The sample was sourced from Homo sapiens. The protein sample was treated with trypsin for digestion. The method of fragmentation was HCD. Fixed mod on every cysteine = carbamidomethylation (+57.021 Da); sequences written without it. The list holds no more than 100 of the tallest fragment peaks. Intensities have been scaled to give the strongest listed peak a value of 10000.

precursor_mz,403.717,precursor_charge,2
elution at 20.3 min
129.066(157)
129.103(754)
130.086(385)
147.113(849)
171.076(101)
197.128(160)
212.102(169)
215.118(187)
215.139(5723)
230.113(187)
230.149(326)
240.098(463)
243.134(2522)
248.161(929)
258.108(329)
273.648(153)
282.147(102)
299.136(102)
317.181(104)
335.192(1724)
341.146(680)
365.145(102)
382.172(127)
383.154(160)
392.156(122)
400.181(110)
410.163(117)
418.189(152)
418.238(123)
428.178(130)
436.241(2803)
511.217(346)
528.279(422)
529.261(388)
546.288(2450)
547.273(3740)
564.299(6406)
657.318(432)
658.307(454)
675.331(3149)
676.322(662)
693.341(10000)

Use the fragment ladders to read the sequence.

The precursor at m/z 403.717, charge 2+, has a neutral mass of 805.419 Da.

The y-ion series, read from the C-terminus, with a start of 19.018 (water plus a proton):
y1 147.113: +128.095 = K
y2 248.161: +101.048 = T
y3 335.192: +87.031 = S
y4 436.241: +101.049 = T
y5 564.299: +128.058 = Q
y6 693.341: +129.042 = E
Remaining mass between the last y ion and MH+: 113.09 = L/I

Peptide matched to the spectrum: IEQTSTK, computed mass 805.418 Da. The mass differences alone cannot distinguish L from I.

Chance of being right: 99%
Assigned peaks: 129.103 (y1-H2O); 130.086 (y1-NH3); 147.113 (y1); 212.102 (QT-H2O internal); 215.139 (a2); 230.113 (QT internal); 230.149 (y2-H2O); 240.098 (EQ-H2O internal); 243.134 (b2); 248.161 (y2); 258.108 (EQ internal); 273.648 (y5-H2O++); 317.181 (y3-H2O); 335.192 (y3); 436.241 (y4); 546.288 (y5-H2O); 547.273 (y5-NH3); 564.299 (y5); 675.331 (y6-H2O); 693.341 (y6)